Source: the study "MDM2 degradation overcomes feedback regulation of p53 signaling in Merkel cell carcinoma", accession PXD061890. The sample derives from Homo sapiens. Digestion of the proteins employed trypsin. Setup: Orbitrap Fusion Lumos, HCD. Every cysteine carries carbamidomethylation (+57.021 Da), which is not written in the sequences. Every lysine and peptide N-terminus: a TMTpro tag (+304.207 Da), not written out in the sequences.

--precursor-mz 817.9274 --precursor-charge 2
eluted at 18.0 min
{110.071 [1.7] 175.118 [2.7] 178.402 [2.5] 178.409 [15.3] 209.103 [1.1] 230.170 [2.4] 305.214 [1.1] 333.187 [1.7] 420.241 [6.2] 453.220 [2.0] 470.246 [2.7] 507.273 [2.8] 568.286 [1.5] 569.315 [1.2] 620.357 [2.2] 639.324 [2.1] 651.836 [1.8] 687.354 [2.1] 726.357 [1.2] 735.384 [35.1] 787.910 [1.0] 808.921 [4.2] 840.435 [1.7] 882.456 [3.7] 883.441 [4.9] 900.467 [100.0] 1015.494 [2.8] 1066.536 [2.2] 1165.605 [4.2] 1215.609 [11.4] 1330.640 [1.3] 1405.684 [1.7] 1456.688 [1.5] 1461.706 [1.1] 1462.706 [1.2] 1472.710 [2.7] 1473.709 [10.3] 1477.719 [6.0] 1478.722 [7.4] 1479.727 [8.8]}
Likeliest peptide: DSLDPSFVHASR
Match probability: 99%
Modified residues: only the fixed ones | Chemical formula: C65[13C]7H112N18[15N]2O23 | Calculated mass: 1633.8385 Da | Matched intensity: 75% | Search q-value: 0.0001 | Protein match: KH domain-containing, RNA-binding, signal transduction-associated protein 2 (KHDRBS2, Q5VWX1) | Species: Homo sapiens | Precursor neutral mass: 1633.840 Da
Interpreted peaks: imm(H) = 110.07, y1 = 175.12, internal-HA = 209.10, intact tag = 305.21, y3 = 333.19, b1 = 420.24, y4-NH3 = 453.22, y4 = 470.25, b2 = 507.27, internal-PSFVH = 568.29, y5 = 569.32, b3 = 620.36, internal-PSFVHA = 639.32, b9 2+ = 651.84, b10 2+ = 687.35, b4 = 735.38, p-H2O 2+ = 808.92, y8-H2O = 882.46, y8-NH3 = 883.44, y8 = 900.47, y9 = 1015.49, b7 = 1066.54, b8 = 1165.61, y11 = 1215.61